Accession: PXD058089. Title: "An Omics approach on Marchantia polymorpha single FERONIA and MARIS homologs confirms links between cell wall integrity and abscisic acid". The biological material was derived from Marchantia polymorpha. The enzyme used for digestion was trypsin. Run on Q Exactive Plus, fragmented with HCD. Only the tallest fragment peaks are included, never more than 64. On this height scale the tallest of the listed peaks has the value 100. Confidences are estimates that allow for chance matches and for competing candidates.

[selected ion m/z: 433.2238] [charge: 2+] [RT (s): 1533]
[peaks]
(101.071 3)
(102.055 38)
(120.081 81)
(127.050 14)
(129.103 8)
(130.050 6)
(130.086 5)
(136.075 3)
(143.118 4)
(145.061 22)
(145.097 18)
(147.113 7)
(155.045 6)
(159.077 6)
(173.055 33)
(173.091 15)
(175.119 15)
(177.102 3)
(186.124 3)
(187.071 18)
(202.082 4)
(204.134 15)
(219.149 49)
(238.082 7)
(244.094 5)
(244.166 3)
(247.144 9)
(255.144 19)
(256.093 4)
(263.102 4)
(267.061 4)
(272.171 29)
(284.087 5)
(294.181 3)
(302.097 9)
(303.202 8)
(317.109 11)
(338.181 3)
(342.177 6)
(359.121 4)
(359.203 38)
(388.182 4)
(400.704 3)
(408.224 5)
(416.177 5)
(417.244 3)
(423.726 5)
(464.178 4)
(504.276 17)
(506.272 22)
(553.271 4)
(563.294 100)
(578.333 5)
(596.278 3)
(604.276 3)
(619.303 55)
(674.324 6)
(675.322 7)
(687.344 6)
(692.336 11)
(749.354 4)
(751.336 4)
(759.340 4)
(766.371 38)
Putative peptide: VFDSNVGK [high]
Mods: none; Intensity explained: 37%; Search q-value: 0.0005; Order taken from the database: none
Peak annotations: 147.113 [y1 +K], 204.134 [y2 +G], 303.202 [y3 +V], 417.244 [y4 +N], 504.276 [y5 +S], 619.303 [y6 +D], 766.371 [y7 +F], 247.144 [b2 +VF], 129.103 [y1-H2O], 130.086 [y1-NH3], 186.124 [y2-H2O], 749.354 [y7-NH3], 219.149 [a2], 317.109 [internal DSN], 416.177 [internal DSNV], 464.178 [internal FDSN], 120.081 [imm F]
Likely interfering peptide: DGEGFSPR/2 at m/z 432.70, with 173.055 [b2], 175.119 [y1], 272.171 [y2], 302.097 [b3], 359.121 [b4], 359.203 [y3], 506.272 [y4], 563.294 [y5], 692.336 [y6]